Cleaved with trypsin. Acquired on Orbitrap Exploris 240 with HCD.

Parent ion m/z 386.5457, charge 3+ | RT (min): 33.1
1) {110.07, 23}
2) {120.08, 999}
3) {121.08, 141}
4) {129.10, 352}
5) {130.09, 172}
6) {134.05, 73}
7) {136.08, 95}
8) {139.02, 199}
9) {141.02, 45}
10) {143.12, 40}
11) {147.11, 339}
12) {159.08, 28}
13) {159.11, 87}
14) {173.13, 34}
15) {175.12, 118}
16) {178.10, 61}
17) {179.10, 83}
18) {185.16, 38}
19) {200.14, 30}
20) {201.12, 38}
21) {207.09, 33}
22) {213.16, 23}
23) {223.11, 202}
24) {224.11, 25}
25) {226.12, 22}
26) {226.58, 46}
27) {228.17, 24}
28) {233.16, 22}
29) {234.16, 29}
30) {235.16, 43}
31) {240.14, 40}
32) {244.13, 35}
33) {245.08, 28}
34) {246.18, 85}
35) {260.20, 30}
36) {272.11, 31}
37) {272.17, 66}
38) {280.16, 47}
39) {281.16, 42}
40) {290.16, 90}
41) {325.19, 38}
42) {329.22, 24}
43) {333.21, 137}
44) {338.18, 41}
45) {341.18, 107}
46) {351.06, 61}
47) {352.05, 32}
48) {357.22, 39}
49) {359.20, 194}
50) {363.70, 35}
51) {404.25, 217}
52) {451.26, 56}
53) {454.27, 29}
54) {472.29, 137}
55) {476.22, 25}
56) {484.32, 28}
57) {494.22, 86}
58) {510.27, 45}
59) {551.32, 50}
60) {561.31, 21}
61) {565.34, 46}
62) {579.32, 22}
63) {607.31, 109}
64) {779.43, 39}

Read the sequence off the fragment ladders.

The precursor m/z of 386.5457 at charge 3+ translates to a neutral mass of 1156.615 Da.

y series from the C-terminal end, starting value H2O + H+ (19.018):
y1 147.11: +128.09 = K
y2 246.18: +99.07 = V
y3 333.21: +87.03 = S
y4 404.25: +71.04 = A
y5 551.32: +147.07 = F
y7 779.43: +228.11 = a gap that could be D + L/I, or E + V, or M + P
Whole peptide (MH+) minus the last y ion: 378.19 = an unassigned stretch

b ladder, read from the N-terminal end, beginning with a proton (1.007):
b(n) 494.22: +493.21 = an unassigned stretch
b(n) 607.31: +113.09 = L/I

Between the cleavages of b 494.22 and y 779.43, by the precursor mass: 115.02 = D

Together the steps give [378.19 Da]DLFASVK, with each open stretch written as its mass. Read L as L or I.

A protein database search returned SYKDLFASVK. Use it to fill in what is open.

- SYK: calculated 378.190, observed 378.19
Peptide mass: 1156.613 Da (calculated).

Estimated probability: 99%
Labelled peaks: imm(F) at 120.08 | y1-18 at 129.10 | y1-17 at 130.09 | imm(Y) at 136.08 | y1 at 147.11 | int(AS) at 159.08 | a2 at 223.11 | y2-18 at 228.17 | int(KD) at 244.13 | y2 at 246.18 | y3 at 333.21 | int(KDL) at 357.22 | y4 at 404.25 | y8(2+) at 454.27 | b4-18 at 476.22 | b4 at 494.22 | y5 at 551.32 | parent(2+) at 579.32 | b5 at 607.31 | y7 at 779.43